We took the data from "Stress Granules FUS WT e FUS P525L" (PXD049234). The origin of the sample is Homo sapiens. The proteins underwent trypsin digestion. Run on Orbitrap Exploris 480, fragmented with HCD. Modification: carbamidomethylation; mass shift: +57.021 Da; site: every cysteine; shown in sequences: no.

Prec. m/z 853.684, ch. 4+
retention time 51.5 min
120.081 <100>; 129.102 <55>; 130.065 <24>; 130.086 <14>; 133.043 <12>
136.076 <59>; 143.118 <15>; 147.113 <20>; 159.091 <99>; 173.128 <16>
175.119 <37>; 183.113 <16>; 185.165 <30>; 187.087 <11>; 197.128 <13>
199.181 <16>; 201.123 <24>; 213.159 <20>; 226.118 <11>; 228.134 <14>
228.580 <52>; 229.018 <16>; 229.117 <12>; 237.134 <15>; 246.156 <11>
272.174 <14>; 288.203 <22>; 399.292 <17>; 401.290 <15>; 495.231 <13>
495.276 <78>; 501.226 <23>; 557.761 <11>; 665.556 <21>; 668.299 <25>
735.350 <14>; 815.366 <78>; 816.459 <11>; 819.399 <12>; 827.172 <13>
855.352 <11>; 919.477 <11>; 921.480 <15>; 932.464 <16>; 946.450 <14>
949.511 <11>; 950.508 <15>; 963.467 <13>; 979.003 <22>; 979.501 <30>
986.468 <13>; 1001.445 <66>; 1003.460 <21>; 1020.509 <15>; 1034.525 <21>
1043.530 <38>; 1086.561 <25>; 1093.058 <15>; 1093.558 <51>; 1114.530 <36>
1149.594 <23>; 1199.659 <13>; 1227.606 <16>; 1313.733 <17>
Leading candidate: VHGSSEAFWILVEDVDSEVILHHEYFLLK (confidence 90%)
Molecular formula: C160H235N37O46
Calculated mass: 3410.7187 Da
Share of listed intensity explained: 57%
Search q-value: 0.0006
Order not fixed by the main ion series: V1-H2, G3-A7, V15-I20, H23-L28
Peaks accounted for: {"147.113": "y1 +K", "949.511": "y7", "1086.561": "y8 +H", "1199.659": "y9 +L", "921.480": "y15²⁺", "979.003": "y16²⁺ +D", "1043.530": "y17²⁺ +E", "1093.058": "y18²⁺ +V", "1149.594": "y19²⁺ +L", "237.134": "b2 +VH", "668.299": "b7", "815.366": "b8 +F", "1001.445": "b9 +W", "501.226": "b9²⁺", "1114.530": "b10 +I", "557.761": "b10²⁺", "1227.606": "b11 +L", "129.102": "y1-H2O", "130.086": "y1-NH3", "1034.525": "y17-H2O²⁺", "185.165": "int. LV-CO", "201.123": "int. VE-CO", "213.159": "int. LV", "229.117": "int. VE", "120.081": "Imm-F", "136.076": "Imm-Y", "159.091": "Imm-W", "979.501": "y16²⁺ isotope"}